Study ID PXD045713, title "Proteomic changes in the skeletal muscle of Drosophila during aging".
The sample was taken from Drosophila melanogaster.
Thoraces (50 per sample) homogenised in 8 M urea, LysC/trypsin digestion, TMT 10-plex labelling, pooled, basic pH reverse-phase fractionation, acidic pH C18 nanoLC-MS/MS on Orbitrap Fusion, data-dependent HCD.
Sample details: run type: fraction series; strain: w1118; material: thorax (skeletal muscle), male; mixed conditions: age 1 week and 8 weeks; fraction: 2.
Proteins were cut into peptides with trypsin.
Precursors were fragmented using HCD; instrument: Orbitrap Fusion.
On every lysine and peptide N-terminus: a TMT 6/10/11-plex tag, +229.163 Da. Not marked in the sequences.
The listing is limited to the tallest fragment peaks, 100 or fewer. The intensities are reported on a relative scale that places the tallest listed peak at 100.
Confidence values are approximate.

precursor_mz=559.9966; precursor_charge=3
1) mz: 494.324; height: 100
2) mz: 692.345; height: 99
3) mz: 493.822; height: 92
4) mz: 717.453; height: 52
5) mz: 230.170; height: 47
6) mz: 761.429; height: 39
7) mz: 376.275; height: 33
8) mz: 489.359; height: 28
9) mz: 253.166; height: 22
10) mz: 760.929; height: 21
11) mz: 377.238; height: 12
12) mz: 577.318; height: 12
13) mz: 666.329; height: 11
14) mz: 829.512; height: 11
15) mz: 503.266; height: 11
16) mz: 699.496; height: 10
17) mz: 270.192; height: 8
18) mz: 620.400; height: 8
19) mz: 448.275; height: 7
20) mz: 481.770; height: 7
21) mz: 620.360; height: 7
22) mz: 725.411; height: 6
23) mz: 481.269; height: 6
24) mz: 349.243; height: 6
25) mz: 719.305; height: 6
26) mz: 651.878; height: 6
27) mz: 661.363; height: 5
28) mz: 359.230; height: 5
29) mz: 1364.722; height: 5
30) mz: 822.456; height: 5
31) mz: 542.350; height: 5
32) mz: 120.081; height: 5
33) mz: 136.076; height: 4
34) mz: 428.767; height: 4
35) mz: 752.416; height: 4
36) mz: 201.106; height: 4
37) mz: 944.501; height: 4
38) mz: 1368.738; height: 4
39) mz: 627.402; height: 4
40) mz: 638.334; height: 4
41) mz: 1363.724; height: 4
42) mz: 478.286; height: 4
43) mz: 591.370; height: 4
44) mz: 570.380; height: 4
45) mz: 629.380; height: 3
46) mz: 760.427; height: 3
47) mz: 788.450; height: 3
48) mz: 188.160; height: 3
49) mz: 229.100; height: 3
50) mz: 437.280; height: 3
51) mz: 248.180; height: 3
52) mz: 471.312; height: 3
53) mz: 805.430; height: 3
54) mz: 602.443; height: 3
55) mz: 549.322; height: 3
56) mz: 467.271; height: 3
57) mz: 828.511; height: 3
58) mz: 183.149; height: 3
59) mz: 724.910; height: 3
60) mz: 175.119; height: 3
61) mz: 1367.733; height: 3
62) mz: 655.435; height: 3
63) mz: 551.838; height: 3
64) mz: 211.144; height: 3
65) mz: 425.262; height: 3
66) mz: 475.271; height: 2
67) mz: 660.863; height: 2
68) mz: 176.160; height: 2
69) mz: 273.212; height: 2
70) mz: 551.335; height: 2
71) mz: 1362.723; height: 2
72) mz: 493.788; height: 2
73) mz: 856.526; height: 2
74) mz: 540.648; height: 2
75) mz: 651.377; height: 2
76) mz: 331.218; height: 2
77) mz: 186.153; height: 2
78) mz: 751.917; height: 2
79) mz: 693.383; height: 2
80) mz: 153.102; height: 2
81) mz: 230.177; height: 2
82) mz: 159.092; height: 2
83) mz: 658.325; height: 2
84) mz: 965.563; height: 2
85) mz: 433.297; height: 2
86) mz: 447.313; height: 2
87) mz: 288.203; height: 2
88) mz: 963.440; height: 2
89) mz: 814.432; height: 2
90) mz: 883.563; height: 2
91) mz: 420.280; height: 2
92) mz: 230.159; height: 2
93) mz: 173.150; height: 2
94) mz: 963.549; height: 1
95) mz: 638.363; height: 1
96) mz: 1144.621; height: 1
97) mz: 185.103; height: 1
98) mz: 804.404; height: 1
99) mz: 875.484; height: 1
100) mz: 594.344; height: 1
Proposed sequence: FAEDLRPMLK, 0.99
Modified residues: only the fixed ones | Formula: C71[13C]8H130N16[15N]2O19S | Mass error: -0.6 ppm | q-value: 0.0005 | Taxon: Drosophila melanogaster
Peak labels: y_1 = 376.275; y_2 = 489.359; y_3 = 620.400; y_4 = 717.453; y_4^2 = 359.230; y_5^2 = 437.280; y_6^2 = 493.822; y_7^2 = 551.335; y_9^2 = 651.377; b_1 = 377.238; b_2 = 448.275; b_3 = 577.318; b_4 = 692.345; b_5 = 805.430; b_6^2 = 481.269; y_5-NH3 = 856.526; y_5-NH3^2 = 428.767; b_6-NH3 = 944.501; a_1 = 349.243; a_2 = 420.280; a_3 = 549.322; int PM-CO = 201.106; int PM = 229.100; int LR = 270.192; F immonium = 120.081; tag ion = 230.170; y_6^2 M+1 = 494.324; y_7^2 M+1 = 551.838